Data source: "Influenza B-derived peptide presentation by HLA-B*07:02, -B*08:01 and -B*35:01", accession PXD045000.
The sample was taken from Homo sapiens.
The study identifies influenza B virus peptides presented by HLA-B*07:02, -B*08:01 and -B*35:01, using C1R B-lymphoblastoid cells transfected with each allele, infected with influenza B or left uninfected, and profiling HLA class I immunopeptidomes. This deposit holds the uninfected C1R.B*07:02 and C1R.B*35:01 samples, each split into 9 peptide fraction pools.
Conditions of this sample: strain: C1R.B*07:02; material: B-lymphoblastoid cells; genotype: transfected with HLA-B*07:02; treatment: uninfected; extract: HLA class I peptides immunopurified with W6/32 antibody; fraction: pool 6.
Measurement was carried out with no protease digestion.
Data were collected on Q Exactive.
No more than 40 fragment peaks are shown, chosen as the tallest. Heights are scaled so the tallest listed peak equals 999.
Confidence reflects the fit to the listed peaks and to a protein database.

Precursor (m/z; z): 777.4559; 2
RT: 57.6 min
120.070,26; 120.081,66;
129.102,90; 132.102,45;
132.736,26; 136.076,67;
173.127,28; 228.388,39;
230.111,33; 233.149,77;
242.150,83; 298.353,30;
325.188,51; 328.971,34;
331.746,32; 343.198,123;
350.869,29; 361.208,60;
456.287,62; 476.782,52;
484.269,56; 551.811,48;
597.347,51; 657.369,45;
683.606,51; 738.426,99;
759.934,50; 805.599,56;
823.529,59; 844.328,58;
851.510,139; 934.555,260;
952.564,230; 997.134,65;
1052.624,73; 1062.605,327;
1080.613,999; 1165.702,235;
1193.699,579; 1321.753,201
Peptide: LPRSIGNLTQLQTL (near certain)
Monoisotopic mass: 1552.8937 Da; Precursor error: +2.3 ppm; Bond coverage: 7 of 13; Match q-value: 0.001; Protein: E3 ubiquitin-protein ligase LRSAM1 (LRSAM1, Q6UWE0); Protein's organism: Homo sapiens; Order not shown by the fragments: L1-N7
Marked peaks:
1080.613  b10
1193.699  b11
1062.605  b10-H2O
934.555  b9-H2O
1165.702  a11
952.564  b9
1321.753  b12
851.510  b8
343.198  y3-H2O
738.426  b7
242.150  QL internal
233.149  y2
1052.624  a10
456.287  y4-H2O
361.208  y3
476.782  b9²⁺
597.347  b11²⁺
132.102  y1
230.111  TQ internal